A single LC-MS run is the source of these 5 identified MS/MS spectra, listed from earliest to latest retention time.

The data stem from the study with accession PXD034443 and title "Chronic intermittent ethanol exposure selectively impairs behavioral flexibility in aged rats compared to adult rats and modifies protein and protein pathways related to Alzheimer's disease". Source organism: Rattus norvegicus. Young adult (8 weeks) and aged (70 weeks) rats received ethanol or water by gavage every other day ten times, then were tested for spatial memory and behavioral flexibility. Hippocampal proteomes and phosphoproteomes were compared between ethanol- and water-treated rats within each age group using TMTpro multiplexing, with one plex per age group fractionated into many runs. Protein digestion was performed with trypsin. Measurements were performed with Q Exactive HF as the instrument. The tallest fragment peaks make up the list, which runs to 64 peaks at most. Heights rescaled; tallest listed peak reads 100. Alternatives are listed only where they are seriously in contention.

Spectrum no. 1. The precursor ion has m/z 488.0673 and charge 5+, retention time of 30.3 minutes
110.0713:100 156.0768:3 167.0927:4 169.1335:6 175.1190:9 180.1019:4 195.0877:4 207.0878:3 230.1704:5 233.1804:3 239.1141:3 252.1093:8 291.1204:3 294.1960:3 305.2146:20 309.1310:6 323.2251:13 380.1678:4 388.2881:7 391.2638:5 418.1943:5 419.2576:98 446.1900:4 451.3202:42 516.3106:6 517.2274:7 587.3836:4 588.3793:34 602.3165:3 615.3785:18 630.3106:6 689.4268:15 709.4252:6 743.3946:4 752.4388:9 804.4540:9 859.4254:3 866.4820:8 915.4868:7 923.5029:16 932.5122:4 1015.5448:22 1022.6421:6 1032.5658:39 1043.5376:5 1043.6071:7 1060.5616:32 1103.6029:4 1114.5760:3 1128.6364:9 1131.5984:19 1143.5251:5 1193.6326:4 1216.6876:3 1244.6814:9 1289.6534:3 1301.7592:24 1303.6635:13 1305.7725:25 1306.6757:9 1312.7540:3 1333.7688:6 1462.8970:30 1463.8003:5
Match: [+304.2071]-NPVHNGHALLM[+15.9949]QDTHK[+304.2071] (0.99)
PTMs: a TMTpro tag on the N-terminus, oxidation on M11 and a TMTpro tag on K16 | Calculated mass: 2435.2989 Da | Measured neutral mass: 2435.300 Da
Peak labels:
ion	m/z
y1	451.32
y2	588.38
y3	689.43
y4	804.45
y5	932.51
b1	419.26
b2	516.31
b3	615.38
b4	752.44
b5	866.48
b6	923.50
b7	1060.56
b8	1131.60
b9	1244.68
y5-NH3	915.49
y6-CH4SO	1015.54
y7-CH4SO	1128.64
y9-CH4SO	1312.75
b7-NH3	1043.54
b8-NH3	1114.58
a1	391.26
a3	587.38
a7	1032.57
a8	1103.60
a9	1216.69
internal GH-CO	167.09
internal GH	195.09
internal TH	239.11
internal HN	252.11
internal HNG	309.13
internal NGHA	380.17
internal HNGH	446.19
H immonium	110.07
whole tag	305.21

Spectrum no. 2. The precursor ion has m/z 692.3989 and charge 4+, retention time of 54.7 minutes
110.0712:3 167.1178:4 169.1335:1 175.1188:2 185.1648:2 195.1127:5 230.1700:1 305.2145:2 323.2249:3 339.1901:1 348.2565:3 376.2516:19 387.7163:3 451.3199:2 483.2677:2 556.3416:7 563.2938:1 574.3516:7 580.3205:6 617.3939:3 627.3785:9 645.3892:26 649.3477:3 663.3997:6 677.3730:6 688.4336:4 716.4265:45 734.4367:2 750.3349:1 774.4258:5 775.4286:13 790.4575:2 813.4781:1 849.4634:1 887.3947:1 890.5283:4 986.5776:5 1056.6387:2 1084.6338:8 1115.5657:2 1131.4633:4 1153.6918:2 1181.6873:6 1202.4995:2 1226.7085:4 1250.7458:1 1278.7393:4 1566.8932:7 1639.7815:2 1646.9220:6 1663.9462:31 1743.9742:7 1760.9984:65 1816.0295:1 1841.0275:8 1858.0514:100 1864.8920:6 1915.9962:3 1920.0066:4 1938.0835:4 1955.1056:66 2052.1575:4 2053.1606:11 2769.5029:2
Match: [+304.2071]-APTAAPPPPPPSRPGVVVPPPPPNR (0.90)
PTMs: a TMTpro tag on the N-terminus | Calculated mass: 2765.5665 Da | Measured neutral mass: 2765.566 Da
Peak labels:
ion	m/z
y1	175.12
y4	483.27
y5	580.32
y6	677.37
y6++	339.19
y7	774.43
y7++	387.72
b1	376.25
b3	574.35
b4	645.39
b5	716.43
b6	813.48
y5-NH3	563.29
b3-H2O	556.34
b4-H2O	627.38
a1	348.26
a4	617.39
a5	688.43
whole tag	305.21

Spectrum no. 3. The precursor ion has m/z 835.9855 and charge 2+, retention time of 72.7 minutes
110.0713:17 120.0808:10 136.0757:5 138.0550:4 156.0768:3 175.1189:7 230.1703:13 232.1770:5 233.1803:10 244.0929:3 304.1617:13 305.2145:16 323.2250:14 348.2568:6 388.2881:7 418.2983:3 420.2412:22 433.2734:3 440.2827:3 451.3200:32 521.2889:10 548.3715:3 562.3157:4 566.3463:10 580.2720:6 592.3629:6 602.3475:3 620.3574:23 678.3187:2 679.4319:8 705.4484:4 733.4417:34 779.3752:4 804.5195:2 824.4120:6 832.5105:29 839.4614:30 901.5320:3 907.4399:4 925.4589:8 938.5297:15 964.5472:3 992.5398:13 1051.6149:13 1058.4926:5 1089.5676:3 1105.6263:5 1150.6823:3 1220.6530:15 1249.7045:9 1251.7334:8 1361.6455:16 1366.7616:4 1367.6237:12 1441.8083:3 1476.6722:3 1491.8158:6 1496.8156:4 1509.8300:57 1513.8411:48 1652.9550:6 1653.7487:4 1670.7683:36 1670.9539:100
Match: [+304.2071]-DTVLVC[+57.0215]LDK[+304.2071] (0.99)
PTMs: a TMTpro tag on the N-terminus, carbamidomethylation on C6 and a TMTpro tag on K9 | Calculated mass: 1669.9570 Da | From protein: Mitogen-activated protein kinase kinase kinase kinase (Map4k5, A0A8I6AJ75) | Protein's organism: Rattus norvegicus | Measured neutral mass: 1669.956 Da
Peak labels:
ion	m/z
y1	451.32
y2	566.35
y3	679.43
y4	839.46
y5	938.53
y6	1051.61
y7	1150.68
y8	1251.73
b1	420.24
b2	521.29
b3	620.36
b4	733.44
b5	832.51
b6	992.54
b7	1105.63
b8	1220.65
b3-H2O	602.35
a3	592.36
a4	705.45
a5	804.52
a6	964.55
prec	1670.95
whole tag	305.21

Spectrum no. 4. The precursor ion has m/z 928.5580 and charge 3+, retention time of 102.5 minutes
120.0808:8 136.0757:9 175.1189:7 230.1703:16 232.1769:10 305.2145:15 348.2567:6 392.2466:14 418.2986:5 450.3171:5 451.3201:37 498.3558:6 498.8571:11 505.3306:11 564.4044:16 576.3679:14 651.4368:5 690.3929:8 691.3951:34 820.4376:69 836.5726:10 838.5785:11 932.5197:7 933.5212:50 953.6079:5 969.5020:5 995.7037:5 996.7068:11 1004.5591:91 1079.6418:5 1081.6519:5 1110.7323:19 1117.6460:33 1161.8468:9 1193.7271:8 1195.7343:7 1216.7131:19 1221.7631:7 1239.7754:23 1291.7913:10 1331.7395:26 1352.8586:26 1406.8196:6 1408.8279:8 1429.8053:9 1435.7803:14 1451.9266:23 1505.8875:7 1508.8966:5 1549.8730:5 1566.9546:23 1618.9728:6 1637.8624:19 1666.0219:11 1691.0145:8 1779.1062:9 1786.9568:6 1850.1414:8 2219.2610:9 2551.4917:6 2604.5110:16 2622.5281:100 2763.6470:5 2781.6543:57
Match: [+304.2071]-SLADELALVDVLEDK[+304.2071]LK[+304.2071] (0.99)
PTMs: a TMTpro tag on the N-terminus, a TMTpro tag on K15 and a TMTpro tag on K17 | Calculated mass: 2782.6513 Da | From protein: L-lactate dehydrogenase B chain (Ldhb, P42123) | Protein's organism: Rattus norvegicus | Measured neutral mass: 2782.652 Da
Peak labels:
ion	m/z
y1	451.32
y2	564.40
y3	996.71
y3++	498.86
b1	392.25
b2	505.33
b3	576.37
b4	691.40
b5	820.44
b6	933.52
b7	1004.56
b8	1117.65
b9	1216.71
b10	1331.74
whole tag	305.21

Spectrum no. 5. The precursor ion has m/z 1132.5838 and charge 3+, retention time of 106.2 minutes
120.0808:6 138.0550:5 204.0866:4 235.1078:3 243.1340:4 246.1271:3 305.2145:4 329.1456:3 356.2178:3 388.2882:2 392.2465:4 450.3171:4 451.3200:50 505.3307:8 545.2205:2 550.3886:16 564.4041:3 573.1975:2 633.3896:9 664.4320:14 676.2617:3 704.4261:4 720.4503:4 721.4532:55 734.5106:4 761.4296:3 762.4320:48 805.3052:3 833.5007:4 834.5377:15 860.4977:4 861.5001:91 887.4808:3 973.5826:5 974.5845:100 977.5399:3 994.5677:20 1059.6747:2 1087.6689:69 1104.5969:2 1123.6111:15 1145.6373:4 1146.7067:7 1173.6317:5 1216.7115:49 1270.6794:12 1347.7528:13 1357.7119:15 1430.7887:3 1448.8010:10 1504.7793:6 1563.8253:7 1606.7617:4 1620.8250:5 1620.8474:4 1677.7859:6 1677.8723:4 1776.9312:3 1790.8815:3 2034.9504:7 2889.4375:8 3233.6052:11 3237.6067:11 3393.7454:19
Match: [+304.2071]-SIQEVLIEMTDGGVDFSFEC[+57.0215]IGNVK[+304.2071] (0.99)
PTMs: a TMTpro tag on the N-terminus, carbamidomethylation on C20 and a TMTpro tag on K25 | Calculated mass: 3394.7286 Da | Measured neutral mass: 3394.730 Da
Peak labels:
ion	m/z
y1	451.32
y2	550.39
y3	664.43
y4	721.45
y5	834.54
y6	994.57
y7	1123.61
y8	1270.68
y9	1357.71
y10	1504.78
b1	392.25
b2	505.33
b3	633.39
b4	762.43
b5	861.50
b6	974.58
b7	1087.67
b8	1216.71
b9	1347.75
b10	1448.80
b11	1563.83
b12	1620.85
b13	1677.87
b14	1776.93
y4-NH3	704.43
y6-NH3	977.54
b10-H2O	1430.79
a5	833.50
a7	1059.67
internal FS	235.11
internal IE	243.13
internal DGGV	329.15
internal LIE	356.22
F immonium	120.08
whole tag	305.21